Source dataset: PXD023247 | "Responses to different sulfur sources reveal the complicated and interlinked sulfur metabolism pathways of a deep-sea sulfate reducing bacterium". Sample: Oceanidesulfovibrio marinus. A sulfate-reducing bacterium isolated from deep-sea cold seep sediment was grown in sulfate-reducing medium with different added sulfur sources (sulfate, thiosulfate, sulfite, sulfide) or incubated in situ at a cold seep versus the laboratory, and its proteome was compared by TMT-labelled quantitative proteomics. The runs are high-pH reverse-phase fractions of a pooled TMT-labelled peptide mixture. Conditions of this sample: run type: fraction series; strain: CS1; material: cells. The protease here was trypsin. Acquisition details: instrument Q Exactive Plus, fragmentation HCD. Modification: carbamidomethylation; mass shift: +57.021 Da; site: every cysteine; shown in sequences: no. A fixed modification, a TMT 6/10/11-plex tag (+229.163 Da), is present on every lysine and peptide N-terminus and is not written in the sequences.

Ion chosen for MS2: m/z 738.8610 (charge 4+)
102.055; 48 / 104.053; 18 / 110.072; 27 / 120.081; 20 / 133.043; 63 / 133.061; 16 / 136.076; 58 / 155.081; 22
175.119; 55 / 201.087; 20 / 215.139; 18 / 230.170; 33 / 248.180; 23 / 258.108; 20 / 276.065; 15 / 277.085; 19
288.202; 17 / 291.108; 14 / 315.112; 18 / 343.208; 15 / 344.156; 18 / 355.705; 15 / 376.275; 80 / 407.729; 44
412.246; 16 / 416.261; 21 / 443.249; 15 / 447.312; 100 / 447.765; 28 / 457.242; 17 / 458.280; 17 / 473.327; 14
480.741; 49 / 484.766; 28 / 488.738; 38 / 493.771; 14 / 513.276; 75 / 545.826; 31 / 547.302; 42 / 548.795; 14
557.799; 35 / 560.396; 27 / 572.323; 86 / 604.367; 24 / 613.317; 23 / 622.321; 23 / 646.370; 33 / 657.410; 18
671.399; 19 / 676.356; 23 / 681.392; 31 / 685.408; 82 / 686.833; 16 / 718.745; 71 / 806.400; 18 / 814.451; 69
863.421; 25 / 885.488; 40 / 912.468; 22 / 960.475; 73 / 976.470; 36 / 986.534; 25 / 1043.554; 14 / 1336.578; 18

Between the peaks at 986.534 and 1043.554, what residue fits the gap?
Spacing 57.020 -> glycine (G), residue mass 57.021.

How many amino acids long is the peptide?
The peptide is 24 residues long.

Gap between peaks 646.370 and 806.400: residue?
The step is 160.030; cysteine (C) with carbamidomethylation has residue mass 160.031 and matches it.

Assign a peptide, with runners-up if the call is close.
#1 LDNIEATGAEM[Oxidation]IITDCPGCVMQIR, 0.99

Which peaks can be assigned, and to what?
y1 +R 175.119 | y2 +I 288.202 | y3 +Q 416.261 | y4 +M 547.302 | y5 +V 646.370 | y6 +C 806.400 | y7 +G 863.421 | y8 +P 960.475 | y8²⁺ 480.741 | y11 +TDC 1336.578 | b2 +LD 458.280 | b3 +N 572.323 | b4 +I 685.408 | b5 +E 814.451 | b6 +A 885.488 | b7 +T 986.534 | b8 +G 1043.554 | a4 657.410 | int GAE 258.108 | int CPG 315.112 | int IITD 443.249 | immonium E 102.055 | immonium M 104.053 | immonium C(cam) 133.043 | intact tag 230.170